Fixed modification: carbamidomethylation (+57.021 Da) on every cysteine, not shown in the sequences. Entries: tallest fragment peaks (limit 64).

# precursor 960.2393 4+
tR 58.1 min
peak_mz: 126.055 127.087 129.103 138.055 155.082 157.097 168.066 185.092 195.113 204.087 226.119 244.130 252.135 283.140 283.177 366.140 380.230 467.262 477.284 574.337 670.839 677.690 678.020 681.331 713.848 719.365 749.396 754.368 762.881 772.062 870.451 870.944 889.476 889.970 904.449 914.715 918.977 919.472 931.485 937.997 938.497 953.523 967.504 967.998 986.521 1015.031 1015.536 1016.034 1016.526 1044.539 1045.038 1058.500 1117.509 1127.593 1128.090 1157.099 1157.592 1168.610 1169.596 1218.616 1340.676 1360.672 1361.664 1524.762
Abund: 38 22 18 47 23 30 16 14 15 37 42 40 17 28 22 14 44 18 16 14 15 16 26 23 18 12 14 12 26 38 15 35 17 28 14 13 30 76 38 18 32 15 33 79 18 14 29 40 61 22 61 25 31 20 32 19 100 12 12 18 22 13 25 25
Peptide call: SPPGKPQGPPPQGGNQPQGPPPPPGKPQ[Deamidated]GPPQQGGNRPQ (unlikely); alternatively SPPGKPQGPPPQGGNQPQGPPPPPGKPQGPPQQGGN[Deamidated]RPQ (unlikely); alternatively SPPGKPQGPPPQGGNQPQGPPPPPGKPQGPPQQ[Deamidated]GGNRPQ (unlikely); alternatively SPPGKPQGPPPQGGNQPQGPPPPPGKPQGPPQ[Deamidated]QGGNRPQ (unlikely)
From protein: Basic salivary proline-rich protein 1 (PRB1, P04280) | Residues: 214-252 | Organism: Homo sapiens
Fragment annotation (first sequence):
  127.087 internal PG-CO
  155.082 internal PG
  157.097 a2
  185.092 b2
  195.113 internal PP
  226.119 y2-H2O
  244.130 y2
  252.135 internal PPG
  283.140 internal PQG
  283.177 internal PGK
  380.230 internal PPGK
  467.262 b5
  477.284 internal PPGKP
  574.337 internal PPPPGK
  678.020 y20 3+
  681.331 y13 2+
  749.396 b8
  754.368 b16-NH3 2+
  762.881 b16 2+
  772.062 y23 3+
  870.944 y17 2+
  919.472 y18 2+
  967.998 y19 2+
  1016.526 y20 2+
  1045.038 y21 2+
  1157.592 y23 2+
  1168.610 b12
  1218.616 y37 3+
  1361.664 y13
  1524.762 b16

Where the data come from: The sample was sourced from Homo sapiens. Sample conditions: material: stimulated saliva; extract: LysC and trypsin digest; method: nano-LC C18 reversed phase, Q Exactive HF, top12 DDA HCD. Which fragmentation method? HCD.